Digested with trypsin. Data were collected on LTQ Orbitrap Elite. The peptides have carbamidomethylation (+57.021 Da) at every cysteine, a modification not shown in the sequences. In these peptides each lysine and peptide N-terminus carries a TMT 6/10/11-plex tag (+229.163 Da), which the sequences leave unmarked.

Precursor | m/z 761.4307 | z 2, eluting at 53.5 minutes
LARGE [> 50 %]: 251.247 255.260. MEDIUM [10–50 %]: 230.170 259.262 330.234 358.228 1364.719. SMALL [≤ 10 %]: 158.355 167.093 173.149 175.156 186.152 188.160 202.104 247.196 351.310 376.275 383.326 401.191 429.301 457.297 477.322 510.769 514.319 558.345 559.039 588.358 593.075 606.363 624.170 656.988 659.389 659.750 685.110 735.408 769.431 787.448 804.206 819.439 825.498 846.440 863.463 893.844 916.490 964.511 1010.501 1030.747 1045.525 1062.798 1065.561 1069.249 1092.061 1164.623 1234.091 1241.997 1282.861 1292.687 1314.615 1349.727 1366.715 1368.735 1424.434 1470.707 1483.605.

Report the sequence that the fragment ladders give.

Precursor neutral mass is 1520.847 Da (m/z 761.4307, charge state 2+).

Start at 19.018 (water plus a proton) and follow the y series from the C-terminus:
y1 376.275: +357.257 = K(+229.16)
y2 477.322: +101.047 = T
y3 606.363: +129.041 = E
y4 735.408: +129.045 = E
y5 863.463: +128.055 = Q
y6 964.511: +101.048 = T
y7 1065.561: +101.050 = T
y8 1164.623: +99.062 = V
Delta (MH+ - last y): 357.23 = Q with the terminal +229.16

Beginning at a proton (1.007), read the b ions from the N-terminus:
b1 358.228: +357.221 = Q with the terminal +229.16
b2 457.297: +99.069 = V
b3 558.345: +101.048 = T
b4 659.389: +101.044 = T
b5 787.448: +128.059 = Q
b6 916.490: +129.042 = E
b7 1045.525: +129.035 = E
End of the b ladder to MH+ - H2O: 458.32 = a gap that could be K(+229.16) + T

The sequence assigned to this spectrum is QVTTQEETK, and its computed mass is 1520.845 Da.

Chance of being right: 99%
Peak annotations: 230.170 = tag ion | 358.228 = b1+ | 330.234 = a1+ | 457.297 = b2+ | 1065.561 = y7+ | 606.363 = y3+ | 376.275 = y1+ | 477.322 = y2+ | 735.408 = y4+ | 558.345 = b3+ | 787.448 = b5+ | 964.511 = y6+ | 916.490 = b6+ | 863.463 = y5+ | 1045.525 = b7+ | 1164.623 = y8+ | 846.440 = y5-NH3+ | 429.301 = a2+ | 659.389 = b4+ | 769.431 = b5-H2O+ | 588.358 = y3-H2O+